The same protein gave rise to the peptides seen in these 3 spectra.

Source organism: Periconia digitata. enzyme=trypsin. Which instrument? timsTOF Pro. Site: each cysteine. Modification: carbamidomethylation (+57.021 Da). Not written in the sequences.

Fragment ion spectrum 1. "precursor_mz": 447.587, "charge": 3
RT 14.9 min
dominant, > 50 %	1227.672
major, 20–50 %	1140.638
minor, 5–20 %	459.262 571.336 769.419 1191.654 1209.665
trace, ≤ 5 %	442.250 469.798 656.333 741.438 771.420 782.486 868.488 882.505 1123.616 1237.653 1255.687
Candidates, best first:
- LSSDRPLIVGQR (prob. 99%)
Marked peaks: 459.262 -> y4 | 469.798 -> y8²⁺ | 656.333 -> b6 | 769.419 -> b7 | 782.486 -> y7 | 882.505 -> b8 | 1123.616 -> y10-NH3 | 1140.638 -> y10 | 1209.665 -> y11-H2O | 1227.672 -> y11

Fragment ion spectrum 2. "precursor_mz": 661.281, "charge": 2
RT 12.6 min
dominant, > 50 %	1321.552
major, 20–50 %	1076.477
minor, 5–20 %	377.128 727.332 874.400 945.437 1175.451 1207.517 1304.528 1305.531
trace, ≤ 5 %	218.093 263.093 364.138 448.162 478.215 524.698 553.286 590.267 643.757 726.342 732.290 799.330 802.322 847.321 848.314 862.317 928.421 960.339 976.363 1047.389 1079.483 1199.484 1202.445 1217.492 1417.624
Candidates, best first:
- NMMAFHDEAQK (prob. 99%)
Marked peaks: 218.093 -> a2 | 377.128 -> b3 | 448.162 -> b4 | 727.332 -> y6 | 732.290 -> b6 | 847.321 -> b7 | 874.400 -> y7 | 945.437 -> y8 | 976.363 -> b8 | 1047.389 -> b9 | 1076.477 -> y9 | 1175.451 -> b10 | 1207.517 -> y10 | 1321.552 -> precursor

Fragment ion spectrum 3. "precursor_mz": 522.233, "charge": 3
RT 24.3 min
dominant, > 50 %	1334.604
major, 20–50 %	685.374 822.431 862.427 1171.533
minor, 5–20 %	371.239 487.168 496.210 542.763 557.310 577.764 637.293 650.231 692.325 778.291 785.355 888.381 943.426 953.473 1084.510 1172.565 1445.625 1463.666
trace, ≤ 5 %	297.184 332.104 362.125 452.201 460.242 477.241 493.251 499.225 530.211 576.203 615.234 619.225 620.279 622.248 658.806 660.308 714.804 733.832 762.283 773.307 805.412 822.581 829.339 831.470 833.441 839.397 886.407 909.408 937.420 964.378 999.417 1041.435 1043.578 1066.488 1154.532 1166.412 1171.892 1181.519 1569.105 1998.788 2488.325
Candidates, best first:
- TEYSMMHQWPVR (prob. 99%)
Marked peaks: 371.239 -> y3 | 452.201 -> internal-HQW | 477.241 -> y7²⁺ | 542.763 -> y8²⁺ | 557.310 -> y4 | 577.764 -> y9-NH3²⁺ | 658.806 -> y10-H2O²⁺ | 685.374 -> y5 | 805.412 -> y6-NH3 | 822.431 -> y6 | 953.473 -> y7 | 1084.510 -> y8 | 1154.532 -> y9-NH3 | 1171.533 -> y9 | 1334.604 -> y10 | 1445.625 -> y11-H2O | 1463.666 -> y11

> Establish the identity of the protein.
V-type proton ATPase catalytic subunit A (PDIGIT_LOCUS2931, A0A9W4XRC1).

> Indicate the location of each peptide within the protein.
TEYSMMHQWPVR (288-299), LSSDRPLIVGQR (308-319), NMMAFHDEAQK (630-640).

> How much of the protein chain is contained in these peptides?
A total of 35 of 708 residues (5%).